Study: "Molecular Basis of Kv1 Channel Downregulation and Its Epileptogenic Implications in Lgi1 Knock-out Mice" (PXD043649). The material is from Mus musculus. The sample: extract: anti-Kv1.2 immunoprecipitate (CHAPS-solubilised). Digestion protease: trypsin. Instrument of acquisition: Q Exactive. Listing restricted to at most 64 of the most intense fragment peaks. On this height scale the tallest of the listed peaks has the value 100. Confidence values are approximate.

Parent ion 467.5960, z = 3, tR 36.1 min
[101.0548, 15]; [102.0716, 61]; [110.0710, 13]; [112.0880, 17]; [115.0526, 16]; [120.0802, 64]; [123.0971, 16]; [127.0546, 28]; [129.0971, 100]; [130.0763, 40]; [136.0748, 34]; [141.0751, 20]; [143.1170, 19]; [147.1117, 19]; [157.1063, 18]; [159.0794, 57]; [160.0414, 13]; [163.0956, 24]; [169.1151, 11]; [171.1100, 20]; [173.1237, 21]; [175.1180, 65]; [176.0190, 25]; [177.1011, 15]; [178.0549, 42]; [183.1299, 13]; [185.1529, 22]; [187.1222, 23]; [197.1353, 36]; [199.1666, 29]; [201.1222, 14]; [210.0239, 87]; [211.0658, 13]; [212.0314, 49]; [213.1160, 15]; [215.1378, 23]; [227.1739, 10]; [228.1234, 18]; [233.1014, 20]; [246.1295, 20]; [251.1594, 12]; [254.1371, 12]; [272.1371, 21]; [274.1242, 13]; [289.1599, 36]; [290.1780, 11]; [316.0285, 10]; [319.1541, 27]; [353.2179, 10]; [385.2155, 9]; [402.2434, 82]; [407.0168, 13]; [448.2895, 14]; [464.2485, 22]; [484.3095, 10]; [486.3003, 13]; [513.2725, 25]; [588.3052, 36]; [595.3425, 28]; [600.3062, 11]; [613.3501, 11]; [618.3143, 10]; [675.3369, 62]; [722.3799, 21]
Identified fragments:
mz,ion
157.1063,y1-H2O+
175.1180,y1+
215.1378,a2+
289.1599,y2+
353.2179,b3-H2O+
385.2155,y3-NH3+
402.2434,y3+
484.3095,b4+
588.3052,y4+
595.3425,b5-H2O+
613.3501,b5+
675.3369,y5+
Proposed peptide: EIKIEISE(cam)LNR
Reliability: 90%
Not ruled out: -
PTMs: carbamidomethylation on E8
Chemical formula: C60H105N17O21
Calculated monoisotopic mass: 1399.7671 Da
Error: -0.7 ppm
Matched intensity: 23%
Bond coverage: 7 of 10
Organism: Homo sapiens
Observed mass: 1399.766 Da
Order taken from the database: E1-I4